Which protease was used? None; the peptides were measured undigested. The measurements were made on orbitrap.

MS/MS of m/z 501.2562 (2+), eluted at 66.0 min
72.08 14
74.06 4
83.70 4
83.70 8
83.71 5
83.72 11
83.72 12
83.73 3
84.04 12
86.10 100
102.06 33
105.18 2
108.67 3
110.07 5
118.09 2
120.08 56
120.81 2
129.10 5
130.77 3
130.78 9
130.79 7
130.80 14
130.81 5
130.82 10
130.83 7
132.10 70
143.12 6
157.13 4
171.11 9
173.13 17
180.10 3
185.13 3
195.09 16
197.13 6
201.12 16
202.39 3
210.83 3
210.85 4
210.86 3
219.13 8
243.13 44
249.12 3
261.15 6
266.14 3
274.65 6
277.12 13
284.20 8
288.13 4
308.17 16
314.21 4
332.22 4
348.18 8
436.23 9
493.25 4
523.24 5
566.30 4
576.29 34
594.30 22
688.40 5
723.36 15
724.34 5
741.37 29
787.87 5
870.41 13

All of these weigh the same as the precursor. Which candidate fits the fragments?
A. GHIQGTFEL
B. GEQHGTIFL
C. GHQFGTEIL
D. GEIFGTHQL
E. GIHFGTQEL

Selected: A, GHIQGTFEL.

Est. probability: 0.99
Fragment matches: [(74.06, "immonium T"), (84.04, "immonium E-18"), (86.10, "immonium L/I"), (102.06, "immonium E"), (110.07, "immonium H"), (120.08, "immonium F"), (132.10, "y(1)"), (195.09, "b(2)"), (243.13, "y(2)-18"), (249.12, "internal TF"), (261.15, "y(2)"), (277.12, "internal FE"), (308.17, "b(3)"), (436.23, "b(4)"), (493.25, "b(5)"), (566.30, "a(6)"), (576.29, "b(6)-18"), (594.30, "b(6)"), (723.36, "b(7)-18"), (724.34, "b(7)-17"), (741.37, "b(7)"), (870.41, "b(8)")]